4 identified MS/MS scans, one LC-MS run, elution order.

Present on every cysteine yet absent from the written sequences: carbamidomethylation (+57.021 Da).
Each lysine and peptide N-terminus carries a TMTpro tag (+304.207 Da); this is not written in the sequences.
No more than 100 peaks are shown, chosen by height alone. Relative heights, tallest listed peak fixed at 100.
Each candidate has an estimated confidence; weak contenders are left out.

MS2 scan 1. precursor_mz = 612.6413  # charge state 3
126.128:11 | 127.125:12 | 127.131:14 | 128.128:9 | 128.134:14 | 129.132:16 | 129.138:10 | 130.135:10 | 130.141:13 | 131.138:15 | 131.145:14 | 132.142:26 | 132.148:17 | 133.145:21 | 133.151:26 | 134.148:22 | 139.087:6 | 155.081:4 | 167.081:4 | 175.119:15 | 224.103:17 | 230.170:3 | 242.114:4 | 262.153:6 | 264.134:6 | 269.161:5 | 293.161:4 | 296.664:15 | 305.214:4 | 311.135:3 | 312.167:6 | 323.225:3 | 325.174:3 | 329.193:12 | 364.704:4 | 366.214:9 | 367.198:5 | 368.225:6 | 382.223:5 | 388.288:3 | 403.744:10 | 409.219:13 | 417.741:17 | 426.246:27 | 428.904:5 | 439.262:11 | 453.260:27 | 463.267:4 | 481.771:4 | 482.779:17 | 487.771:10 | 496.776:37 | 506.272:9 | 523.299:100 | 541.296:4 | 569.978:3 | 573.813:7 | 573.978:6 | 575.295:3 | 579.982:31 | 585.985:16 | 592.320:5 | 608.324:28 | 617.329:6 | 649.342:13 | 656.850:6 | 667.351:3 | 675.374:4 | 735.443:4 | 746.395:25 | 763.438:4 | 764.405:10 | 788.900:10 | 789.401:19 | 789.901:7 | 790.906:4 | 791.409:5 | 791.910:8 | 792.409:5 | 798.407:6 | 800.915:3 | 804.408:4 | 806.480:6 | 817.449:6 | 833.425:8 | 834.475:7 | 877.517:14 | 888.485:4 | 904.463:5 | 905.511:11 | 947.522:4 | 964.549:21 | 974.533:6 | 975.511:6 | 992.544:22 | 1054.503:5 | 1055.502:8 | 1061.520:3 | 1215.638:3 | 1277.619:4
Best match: RGSSAAASPGS[Phospho]PPPGR
Chance of being right: 0.99
Error: +0.5 ppm
Share of listed intensity explained: 77%
Bond coverage: 9 of 15
Protein: Serine/threonine-protein kinase 32C (STK32C, Q86UX6)
Species: Homo sapiens
Residues whose order the peaks leave open: R1-A5, P9-G10, P14-G15
Annotated peaks:
126.128  tag reporter
127.125  tag reporter
127.131  tag reporter
128.128  tag reporter
128.134  tag reporter
129.132  tag reporter
129.138  tag reporter
130.135  tag reporter
130.141  tag reporter
131.138  tag reporter
131.145  tag reporter
132.142  tag reporter
132.148  tag reporter
133.145  tag reporter
133.151  tag reporter
134.148  tag reporter
155.081  internal-PG
175.119  y1+
224.103  internal-SPG-H2O
242.114  internal-SPG
262.153  y5++
296.664  y6-H3PO4++
305.214  intact tag
312.167  y3-NH3+
325.174  y7-H3PO4++
329.193  y3+
382.223  b5++
409.219  y4-NH3+
417.741  b6++
426.246  y4+
453.260  b7++
487.771  b8-H2O++
496.776  b8++
506.272  y5-NH3+
523.299  y5+
573.813  b10++
579.982  prec-H3PO4+++
592.320  y6-H3PO4+
608.324  b11-H3PO4++
649.342  y7-H3PO4+
656.850  b12-H3PO4++
675.374  b4-NH3+
735.443  a5+
746.395  y8-H3PO4+
763.438  b5+
806.480  a6+
817.449  b6-NH3+
833.425  y9-H3PO4+
834.475  b6+
877.517  a7+
888.485  b7-NH3+
904.463  y10-H3PO4+
905.511  b7+
964.549  a8+
974.533  b8-H2O+
975.511  b8-NH3+
992.544  b8+
1215.638  b11-H3PO4+
1277.619  y15-H3PO4+

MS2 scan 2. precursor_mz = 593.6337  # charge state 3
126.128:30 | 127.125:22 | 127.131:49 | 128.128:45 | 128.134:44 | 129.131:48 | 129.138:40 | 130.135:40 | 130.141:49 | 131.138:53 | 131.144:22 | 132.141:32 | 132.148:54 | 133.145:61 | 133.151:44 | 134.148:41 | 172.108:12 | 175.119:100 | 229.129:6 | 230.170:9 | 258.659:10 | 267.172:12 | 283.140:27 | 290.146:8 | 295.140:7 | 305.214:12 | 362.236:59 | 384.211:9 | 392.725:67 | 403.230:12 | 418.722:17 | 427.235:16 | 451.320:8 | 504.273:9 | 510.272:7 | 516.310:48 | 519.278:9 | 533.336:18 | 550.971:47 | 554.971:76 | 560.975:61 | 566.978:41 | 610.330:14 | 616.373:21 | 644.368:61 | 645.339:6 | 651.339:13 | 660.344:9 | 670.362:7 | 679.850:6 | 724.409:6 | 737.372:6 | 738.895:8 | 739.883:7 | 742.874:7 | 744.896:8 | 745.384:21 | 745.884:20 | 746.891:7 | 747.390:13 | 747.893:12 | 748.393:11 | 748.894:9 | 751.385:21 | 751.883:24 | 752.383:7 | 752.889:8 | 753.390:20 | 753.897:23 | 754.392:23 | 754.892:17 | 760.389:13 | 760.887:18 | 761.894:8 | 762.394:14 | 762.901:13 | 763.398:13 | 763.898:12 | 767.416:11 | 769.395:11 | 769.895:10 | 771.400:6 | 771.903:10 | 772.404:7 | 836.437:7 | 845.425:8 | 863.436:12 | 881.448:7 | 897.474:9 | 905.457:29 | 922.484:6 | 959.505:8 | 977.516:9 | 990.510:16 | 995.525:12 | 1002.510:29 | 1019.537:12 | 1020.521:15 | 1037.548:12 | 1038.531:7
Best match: GPGQPSS[Phospho]PQRLDR
Chance of being right: 0.95
Error: -0.2 ppm
Share of listed intensity explained: 63%
Bond coverage: 7 of 12
Protein: CD2 antigen cytoplasmic tail-binding protein 2 (CD2BP2, O95400)
Species: Homo sapiens
Residues whose order the peaks leave open: P2-G3, P5-S7, P8-R10
Annotated peaks:
126.128  tag reporter
127.125  tag reporter
127.131  tag reporter
128.128  tag reporter
128.134  tag reporter
129.131  tag reporter
129.138  tag reporter
130.135  tag reporter
130.141  tag reporter
131.138  tag reporter
131.144  tag reporter
132.141  tag reporter
132.148  tag reporter
133.145  tag reporter
133.151  tag reporter
134.148  tag reporter
175.119  y1+
283.140  internal-PGQ
290.146  y2+
305.214  intact tag
362.236  b1+
384.211  y6-NH3++
392.725  y6++
403.230  y3+
427.235  y7-H3PO4++
516.310  b3+
519.278  y9-H3PO4++
560.975  prec-H3PO4+++
610.330  internal-PQRLD
616.373  a4+
644.368  b4+
660.344  y12-H3PO4++
670.362  y5-NH3+
745.384  b11++
745.884  b11++ isotope
753.897  b12-H3PO4++
754.392  b12-H3PO4++ isotope
754.892  b12-H3PO4++ 2nd isotope
767.416  y6-NH3+
897.474  b7-H3PO4+
1037.548  y9-H3PO4+

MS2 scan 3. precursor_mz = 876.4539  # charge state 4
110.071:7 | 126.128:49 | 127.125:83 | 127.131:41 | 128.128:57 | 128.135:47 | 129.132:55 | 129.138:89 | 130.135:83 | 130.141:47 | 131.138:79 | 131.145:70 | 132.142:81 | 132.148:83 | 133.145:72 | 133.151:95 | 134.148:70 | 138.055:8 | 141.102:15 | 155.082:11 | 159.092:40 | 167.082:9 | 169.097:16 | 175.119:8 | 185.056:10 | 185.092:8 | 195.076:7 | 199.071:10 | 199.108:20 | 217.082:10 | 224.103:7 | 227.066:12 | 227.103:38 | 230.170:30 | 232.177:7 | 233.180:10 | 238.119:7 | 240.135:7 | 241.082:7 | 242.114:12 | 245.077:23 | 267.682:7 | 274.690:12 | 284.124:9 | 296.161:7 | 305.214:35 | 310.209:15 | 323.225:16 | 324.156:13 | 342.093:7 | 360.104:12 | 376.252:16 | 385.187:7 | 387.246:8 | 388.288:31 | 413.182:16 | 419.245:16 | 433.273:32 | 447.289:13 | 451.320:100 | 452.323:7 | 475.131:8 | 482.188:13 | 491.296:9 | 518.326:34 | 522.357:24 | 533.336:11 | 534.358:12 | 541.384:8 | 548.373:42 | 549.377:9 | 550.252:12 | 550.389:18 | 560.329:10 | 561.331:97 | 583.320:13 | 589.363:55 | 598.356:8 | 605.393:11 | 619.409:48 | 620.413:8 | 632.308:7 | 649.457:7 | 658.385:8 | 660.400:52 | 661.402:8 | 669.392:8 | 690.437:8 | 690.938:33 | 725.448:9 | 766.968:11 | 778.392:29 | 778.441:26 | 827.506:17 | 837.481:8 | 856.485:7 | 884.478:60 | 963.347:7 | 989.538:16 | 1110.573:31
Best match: QQPPEPEWIGDGESTS[Phospho]PSDKVVK
Chance of being right: 0.85
Runners-up: QQPPEPEWIGDGES[Phospho]TSPSDKVVK, 0.10
Too few site-determining ions to place the modification firmly.
Error: +0.4 ppm
Share of listed intensity explained: 63%
Bond coverage: 10 of 22
Protein: ATP-binding cassette sub-family F member 1 (ABCF1, Q8NE71)
Species: Homo sapiens
Residues whose order the peaks leave open: P4-E5, P6-E7, W8-S16, P17-D19
Annotated peaks (top candidate):
126.128  tag reporter
127.125  tag reporter
127.131  tag reporter
128.128  tag reporter
128.135  tag reporter
129.132  tag reporter
129.138  tag reporter
130.135  tag reporter
130.141  tag reporter
131.138  tag reporter
131.145  tag reporter
132.142  tag reporter
132.148  tag reporter
133.145  tag reporter
133.151  tag reporter
134.148  tag reporter
159.092  imm(W)
305.214  intact tag
324.156  internal-PPE
413.182  internal-PEW
433.273  b1+
451.320  y1+
452.323  y1+ isotope
533.336  a2+
541.384  y4++
550.252  internal-PPEPE
550.389  y2+
561.331  b2+
649.457  y3+
658.385  b3+
690.938  y7++
725.448  y8-H3PO4++
856.485  a5+
884.478  b5+
1110.573  b7+

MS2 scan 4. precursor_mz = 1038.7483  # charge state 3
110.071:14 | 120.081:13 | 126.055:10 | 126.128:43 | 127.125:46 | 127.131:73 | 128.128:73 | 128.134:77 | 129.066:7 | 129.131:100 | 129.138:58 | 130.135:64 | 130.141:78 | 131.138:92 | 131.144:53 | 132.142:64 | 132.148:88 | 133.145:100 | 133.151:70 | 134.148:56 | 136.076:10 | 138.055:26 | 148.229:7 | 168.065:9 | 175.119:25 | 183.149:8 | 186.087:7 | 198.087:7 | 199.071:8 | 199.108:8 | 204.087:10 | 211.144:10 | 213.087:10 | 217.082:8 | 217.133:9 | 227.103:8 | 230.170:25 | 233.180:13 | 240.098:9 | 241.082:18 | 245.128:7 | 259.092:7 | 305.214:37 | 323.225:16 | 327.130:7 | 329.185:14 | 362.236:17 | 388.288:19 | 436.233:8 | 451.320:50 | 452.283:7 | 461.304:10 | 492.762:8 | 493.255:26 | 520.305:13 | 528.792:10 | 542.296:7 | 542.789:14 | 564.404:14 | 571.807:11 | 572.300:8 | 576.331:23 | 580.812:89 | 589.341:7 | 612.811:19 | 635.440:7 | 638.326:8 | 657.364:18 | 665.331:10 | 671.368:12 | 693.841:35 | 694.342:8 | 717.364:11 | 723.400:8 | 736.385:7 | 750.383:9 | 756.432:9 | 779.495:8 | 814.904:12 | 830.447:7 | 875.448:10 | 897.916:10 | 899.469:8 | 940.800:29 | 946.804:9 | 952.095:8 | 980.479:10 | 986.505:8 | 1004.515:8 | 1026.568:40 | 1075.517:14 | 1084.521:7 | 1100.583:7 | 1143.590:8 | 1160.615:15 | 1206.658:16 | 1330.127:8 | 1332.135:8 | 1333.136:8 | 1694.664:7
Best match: GVDFES[Phospho]S[Phospho]EDDDDDPFM[Oxidation]NTSSLRR
Chance of being right: 0.90
Error: +1.9 ppm
Share of listed intensity explained: 61%
Bond coverage: 6 of 22
Protein: Double-strand break repair protein MRE11 (MRE11, P49959)
Species: Homo sapiens
Residues whose order the peaks leave open: E5-D13, P14-R22
Annotated peaks:
120.081  imm(F)
126.128  tag reporter
127.125  tag reporter
127.131  tag reporter
128.128  tag reporter
128.134  tag reporter
129.131  tag reporter
129.138  tag reporter
130.135  tag reporter
130.141  tag reporter
131.138  tag reporter
131.144  tag reporter
132.142  tag reporter
132.148  tag reporter
133.145  tag reporter
133.151  tag reporter
134.148  tag reporter
175.119  y1+
305.214  intact tag
362.236  b1+
461.304  b2+
576.331  b3+
580.812  y10-CH4SO++
612.811  y10++
723.400  b4+
1160.615  y10-CH4SO+

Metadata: Sample from Homo sapiens. Organoids were sonicated and digested with trypsin on S-Traps, then labelled in five TMTpro 16-plexes with a pooled reference channel. Peptides were split for high-pH reverse-phase fractionation (8 fractions) and Fe-NTA phosphopeptide enrichment (5 fractions), then analysed on an Orbitrap Fusion Lumos. The sample: material: cortical organoids. Digestion protease: trypsin. Fragment spectra were generated by HCD and measured on Orbitrap Fusion Lumos.